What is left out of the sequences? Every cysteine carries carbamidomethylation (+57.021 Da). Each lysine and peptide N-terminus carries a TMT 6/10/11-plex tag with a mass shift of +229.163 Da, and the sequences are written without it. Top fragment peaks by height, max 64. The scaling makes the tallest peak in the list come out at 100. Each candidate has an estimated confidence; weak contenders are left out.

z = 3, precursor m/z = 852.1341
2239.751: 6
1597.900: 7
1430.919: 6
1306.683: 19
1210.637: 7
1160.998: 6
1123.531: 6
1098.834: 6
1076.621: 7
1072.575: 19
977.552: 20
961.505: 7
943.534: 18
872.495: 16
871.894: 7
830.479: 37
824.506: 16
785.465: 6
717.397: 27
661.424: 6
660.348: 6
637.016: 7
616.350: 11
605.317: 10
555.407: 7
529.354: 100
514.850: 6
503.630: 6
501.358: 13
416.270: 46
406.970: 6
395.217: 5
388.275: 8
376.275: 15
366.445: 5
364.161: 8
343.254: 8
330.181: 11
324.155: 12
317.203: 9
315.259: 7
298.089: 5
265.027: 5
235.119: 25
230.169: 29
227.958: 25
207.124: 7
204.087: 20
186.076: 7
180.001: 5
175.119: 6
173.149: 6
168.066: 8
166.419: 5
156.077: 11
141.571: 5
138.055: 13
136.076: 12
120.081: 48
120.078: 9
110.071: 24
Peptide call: ISADTIFVTAPHEASGGIIGVNR (99%)
Precursor mass error: +2.0 ppm; Intensity explained: 39%; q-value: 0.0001; Residues whose order the peaks leave open: S2-D4, T9-A10, G16-N22
Peaks accounted for: 175.119 y(1), 785.465 y(8), 872.495 y(9), 943.534 y(10), 1072.575 y(11), 605.317 y(12)^2+, 1306.683 y(13), 343.254 b(1), 616.350 b(4), 717.397 b(5), 830.479 b(6), 977.552 b(7), 1076.621 b(8), 961.505 y(19)-NH3^2+, 315.259 a(1), 364.161 int. PHE, 110.071 immonium H, 120.081 immonium F, 230.169 whole tag

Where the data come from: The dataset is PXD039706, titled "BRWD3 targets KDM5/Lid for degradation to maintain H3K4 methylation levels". Sample origin: Drosophila melanogaster. The sample: material: embryos; time: 18-24 h after egg laying; extract: anti-HA immunoprecipitation; mixed conditions: BRWD3-HA IP and Oregon-R control IP, 3 replicates each. The proteins were cleaved with trypsin. Which instrument and fragmentation? Orbitrap Fusion and HCD.